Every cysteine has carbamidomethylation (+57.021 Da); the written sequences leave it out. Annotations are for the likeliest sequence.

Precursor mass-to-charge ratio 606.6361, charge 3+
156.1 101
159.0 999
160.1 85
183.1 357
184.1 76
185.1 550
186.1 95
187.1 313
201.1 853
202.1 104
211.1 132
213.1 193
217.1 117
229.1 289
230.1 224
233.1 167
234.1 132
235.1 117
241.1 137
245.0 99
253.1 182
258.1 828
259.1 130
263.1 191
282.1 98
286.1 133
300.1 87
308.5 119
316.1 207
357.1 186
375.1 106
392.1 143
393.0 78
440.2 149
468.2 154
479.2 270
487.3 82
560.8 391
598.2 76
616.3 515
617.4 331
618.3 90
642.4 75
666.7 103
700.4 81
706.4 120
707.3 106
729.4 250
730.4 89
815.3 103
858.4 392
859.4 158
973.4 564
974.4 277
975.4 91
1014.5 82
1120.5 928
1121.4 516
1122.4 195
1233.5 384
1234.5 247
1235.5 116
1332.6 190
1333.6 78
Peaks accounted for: 185.1 y1, 316.1 y2, 479.2 y3, 616.3 y4, 729.4 y5, 858.4 y6, 973.4 y7, 487.3 y7++, 1120.5 y8, 560.8 y8++, 1233.5 y9, 1332.6 y10, 666.7 y10++, 229.1 b2, 300.1 b3, 598.2 y4-H2O, 211.1 b2-H2O, 282.1 b3-H2O, 468.2 b4-H2O, 201.1 a2, 159.0 immonium W, 730.4 y5 isotope, 859.4 y6 isotope, 974.4 y7 isotope, 1121.4 y8 isotope, 1234.5 y9 isotope, 1333.6 y10 isotope
Proposed peptide: EVAWVIFDEIHYMR(+10) (prob. 0.99)
Elemental formula: C79[13C]6H122N16[15N]4O22S | Protein's organism: Homo sapiens | Measured neutral mass: 1816.886 Da | Order not fixed by the main ion series: E1-V2

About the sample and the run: The sample is from Homo sapiens. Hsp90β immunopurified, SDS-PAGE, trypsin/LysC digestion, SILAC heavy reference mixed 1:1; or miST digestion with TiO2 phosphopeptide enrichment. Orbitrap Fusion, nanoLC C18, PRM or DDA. Measured on Orbitrap Fusion. Fragments were measured at unit resolution, so match them within 0.5 m/z.